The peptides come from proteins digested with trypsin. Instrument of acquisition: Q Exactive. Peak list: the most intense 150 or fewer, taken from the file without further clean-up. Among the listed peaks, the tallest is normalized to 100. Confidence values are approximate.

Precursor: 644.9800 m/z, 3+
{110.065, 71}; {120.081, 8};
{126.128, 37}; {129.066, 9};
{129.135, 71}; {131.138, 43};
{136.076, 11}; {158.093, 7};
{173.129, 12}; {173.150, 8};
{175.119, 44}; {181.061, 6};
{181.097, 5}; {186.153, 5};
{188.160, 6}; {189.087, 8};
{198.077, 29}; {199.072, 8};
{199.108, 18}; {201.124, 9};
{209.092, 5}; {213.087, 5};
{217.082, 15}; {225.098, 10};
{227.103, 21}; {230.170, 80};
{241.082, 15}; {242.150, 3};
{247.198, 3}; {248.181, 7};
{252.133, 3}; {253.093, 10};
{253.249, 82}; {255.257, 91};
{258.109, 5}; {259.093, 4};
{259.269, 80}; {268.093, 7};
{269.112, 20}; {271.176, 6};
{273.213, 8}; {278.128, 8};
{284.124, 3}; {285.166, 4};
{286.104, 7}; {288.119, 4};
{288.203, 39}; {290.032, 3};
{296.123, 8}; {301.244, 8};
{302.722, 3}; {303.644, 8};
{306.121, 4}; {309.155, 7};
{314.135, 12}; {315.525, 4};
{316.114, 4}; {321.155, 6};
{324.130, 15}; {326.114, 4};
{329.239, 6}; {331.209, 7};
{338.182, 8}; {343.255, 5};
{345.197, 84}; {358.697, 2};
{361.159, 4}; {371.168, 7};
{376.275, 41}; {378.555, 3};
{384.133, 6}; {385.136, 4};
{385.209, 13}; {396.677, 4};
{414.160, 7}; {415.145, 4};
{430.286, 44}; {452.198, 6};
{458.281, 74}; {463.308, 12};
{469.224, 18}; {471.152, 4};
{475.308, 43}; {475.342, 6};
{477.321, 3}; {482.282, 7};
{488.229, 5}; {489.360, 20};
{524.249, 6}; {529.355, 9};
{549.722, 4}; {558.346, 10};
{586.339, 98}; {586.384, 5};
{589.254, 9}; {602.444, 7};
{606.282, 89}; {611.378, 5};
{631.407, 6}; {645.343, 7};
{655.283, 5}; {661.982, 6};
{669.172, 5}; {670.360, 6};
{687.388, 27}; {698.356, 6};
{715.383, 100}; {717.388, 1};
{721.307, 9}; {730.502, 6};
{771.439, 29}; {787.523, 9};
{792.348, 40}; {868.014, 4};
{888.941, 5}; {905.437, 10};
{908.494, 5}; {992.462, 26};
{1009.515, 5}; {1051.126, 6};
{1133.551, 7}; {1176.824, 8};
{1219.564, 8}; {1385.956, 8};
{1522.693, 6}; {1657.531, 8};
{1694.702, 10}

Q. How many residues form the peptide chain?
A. 14 residues long.

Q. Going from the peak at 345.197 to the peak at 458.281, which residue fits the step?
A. Spacing 113.084 -> leucine or isoleucine (L/I), residue mass 113.084.

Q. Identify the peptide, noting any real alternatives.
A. (+229.16)-DIQEPESIADHMYR
Match confidence: fairly high, 90%
Alternatives: none

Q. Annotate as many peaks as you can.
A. y1 175.119; y2 338.182; y3 469.224; y4 606.282; y4(2+) 303.644; y5 721.307; y5(2+) 361.159; y6 792.348; y6(2+) 396.677; y7 905.437; y8 992.462; b1 345.197; b2 458.281; b3 586.339; b4 715.383; y1-17 158.093; y2-17 321.155; y3-17 452.198; y4-17 589.254; b4-17 698.356; a2 430.286; a3 558.346; a4 687.388; int. PES-18 296.123; int. PES 314.135; int. ADH 324.130; int. DHM 384.133; imm. Y 136.076; whole tag 230.170; reporter ion 126.128; reporter ion 129.135; reporter ion 131.138

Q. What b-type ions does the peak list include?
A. b1, b2, b3 and b4.

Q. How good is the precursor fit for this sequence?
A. Theory gives m/z 644.9823; the error is then -3.5 ppm.